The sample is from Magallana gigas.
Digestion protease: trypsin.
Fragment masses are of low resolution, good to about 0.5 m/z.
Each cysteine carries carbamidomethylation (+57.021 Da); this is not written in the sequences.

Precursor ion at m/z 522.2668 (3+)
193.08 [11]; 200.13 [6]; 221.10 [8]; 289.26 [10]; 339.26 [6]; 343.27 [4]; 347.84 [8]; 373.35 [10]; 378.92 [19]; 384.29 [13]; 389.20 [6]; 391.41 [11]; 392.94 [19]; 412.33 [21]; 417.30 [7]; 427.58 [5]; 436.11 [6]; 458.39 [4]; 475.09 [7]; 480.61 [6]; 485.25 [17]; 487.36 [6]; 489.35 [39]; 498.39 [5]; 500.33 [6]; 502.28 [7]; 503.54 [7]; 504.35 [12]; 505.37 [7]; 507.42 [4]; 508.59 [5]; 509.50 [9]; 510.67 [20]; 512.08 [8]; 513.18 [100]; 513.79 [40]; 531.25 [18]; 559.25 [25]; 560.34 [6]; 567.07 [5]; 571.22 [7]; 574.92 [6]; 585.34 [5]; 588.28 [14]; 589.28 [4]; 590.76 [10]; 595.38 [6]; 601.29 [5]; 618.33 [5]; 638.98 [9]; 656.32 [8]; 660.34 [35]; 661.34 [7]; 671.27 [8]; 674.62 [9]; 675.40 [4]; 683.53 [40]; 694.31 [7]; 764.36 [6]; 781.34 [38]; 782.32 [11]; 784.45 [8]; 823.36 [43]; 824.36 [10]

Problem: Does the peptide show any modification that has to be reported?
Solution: No, there is none to report.

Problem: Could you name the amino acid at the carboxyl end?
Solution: Arginine, i.e. R.

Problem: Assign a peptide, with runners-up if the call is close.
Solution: AKPYQPVSYNQGGR [99%]

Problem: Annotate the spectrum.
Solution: 200.13 is b2; 289.26 is y3; 391.41 is y7²⁺; 392.94 is b7²⁺; 417.30 is y4; 489.35 is y9²⁺; 513.18 is y5-H2O; 531.25 is y5; 574.92 is b10²⁺; 588.28 is b5; 589.28 is b5 isotope; 638.98 is b11²⁺; 683.53 is y12²⁺; 694.31 is y6; 781.34 is y7; 782.32 is y7 isotope; 784.45 is b7

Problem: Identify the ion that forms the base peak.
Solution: mz=513.18; ion=y5-H2O; description=the last 5 residues (NQGGR), charge 1+ after loss of water

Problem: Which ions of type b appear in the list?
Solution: b2, b5, b7, b10 and b11.

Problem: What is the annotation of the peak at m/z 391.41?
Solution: The signal at m/z 391.41 is annotated y7²⁺: the last 7 residues (SYNQGGR), charge 2+.